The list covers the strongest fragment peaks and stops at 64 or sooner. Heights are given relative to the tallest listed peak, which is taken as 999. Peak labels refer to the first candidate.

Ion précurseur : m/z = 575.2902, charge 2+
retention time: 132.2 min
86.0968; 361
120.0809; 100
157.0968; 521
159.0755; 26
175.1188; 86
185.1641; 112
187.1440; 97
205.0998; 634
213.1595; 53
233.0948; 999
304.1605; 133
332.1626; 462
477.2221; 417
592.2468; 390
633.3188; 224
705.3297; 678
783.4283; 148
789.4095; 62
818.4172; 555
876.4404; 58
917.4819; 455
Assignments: 86.0968 is imm(L/I) | 175.1188 is y1+ | 185.1641 is internal VI-CO | 205.0998 is a2+ | 213.1595 is internal VI | 233.0948 is b2+ | 332.1626 is b3+ | 477.2221 is y5+ | 592.2468 is y6+ | 705.3297 is y7+ | 818.4172 is y8+ | 917.4819 is y9+
Match: TMVILDGGMGR
Estimated confidence: 0.99
Not ruled out: none
Formula: C47H84N14O15S2 | Share of listed intensity explained: 79% | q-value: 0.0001 | Organism: Pseudomonas putida

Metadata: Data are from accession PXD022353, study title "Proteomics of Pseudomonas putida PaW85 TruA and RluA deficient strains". Sample organism: Pseudomonas putida KT2440. Sample conditions: strain: PaW85 (KT2440 isogenic); material: whole cells; genotype: wild type; medium: M9 glucose + casamino acids; time: mid-log phase. Digestion was done with trypsin. Mass spectrometer: LTQ Orbitrap XL.